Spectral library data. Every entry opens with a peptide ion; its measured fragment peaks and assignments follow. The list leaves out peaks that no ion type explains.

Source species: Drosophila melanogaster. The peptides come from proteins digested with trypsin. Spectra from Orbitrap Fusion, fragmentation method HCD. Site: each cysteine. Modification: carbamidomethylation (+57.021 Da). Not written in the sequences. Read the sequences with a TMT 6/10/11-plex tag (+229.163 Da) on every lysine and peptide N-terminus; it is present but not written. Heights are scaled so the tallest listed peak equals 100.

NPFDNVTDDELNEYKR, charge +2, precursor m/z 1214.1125
	{344.213, 100} (b1)
	{230.170, 77} (intact tag)
	{1295.676, 44} (y8)
	{703.360, 44} (b4)
	{1724.862, 37} (y12)
	{1180.649, 36} (y7)
	{316.217, 29} (a1)
	{175.119, 20} (y1)
	{1042.508, 20} (y15++)
	{1205.598, 18} (p-NH3++)
	{1511.754, 16} (y10)
	{1051.610, 15} (y6)
	{1247.575, 14} (b9)
	{817.404, 13} (b5)
	{1707.836, 12} (y12-NH3)
	{695.438, 12} (y3)
	{1278.655, 11} (y8-NH3)
	{1132.547, 11} (b8)
	{1376.616, 9} (b10)
	{807.455, 9} (y4-NH3)
	{532.377, 8} (y2)
	{1839.875, 8} (y13)
	{862.936, 7} (y12++)
	{1986.950, 7} (y14)
	{441.267, 7} (b2)
	{1610.817, 7} (y11)
	{1732.796, 6} (b13)
	{245.128, 6} (int PF)
	{938.527, 5} (y5)
Certainty: secure

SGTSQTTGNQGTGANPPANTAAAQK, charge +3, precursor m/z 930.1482
	{599.342, 100} (y10++)
	{376.275, 68} (y1)
	{1197.680, 68} (y10)
	{1100.625, 54} (y9)
	{230.170, 51} (intact tag)
	{690.361, 50} (b5)
	{575.371, 48} (y3)
	{717.445, 40} (y5)
	{504.334, 35} (y2)
	{646.408, 34} (y4)
	{1063.518, 33} (b9)
	{791.409, 28} (b6)
	{892.454, 26} (b7)
	{475.270, 22} (b3)
	{932.535, 18} (y7)
	{1477.717, 18} (b14)
	{380.193, 17} (int ANPP)
	{874.452, 17} (b7-H2O)
	{662.369, 16} (a5)
	{1406.664, 16} (b13)
	{818.490, 16} (y6)
	{1248.603, 15} (b11)
	{1591.745, 15} (b15)
Certainty: secure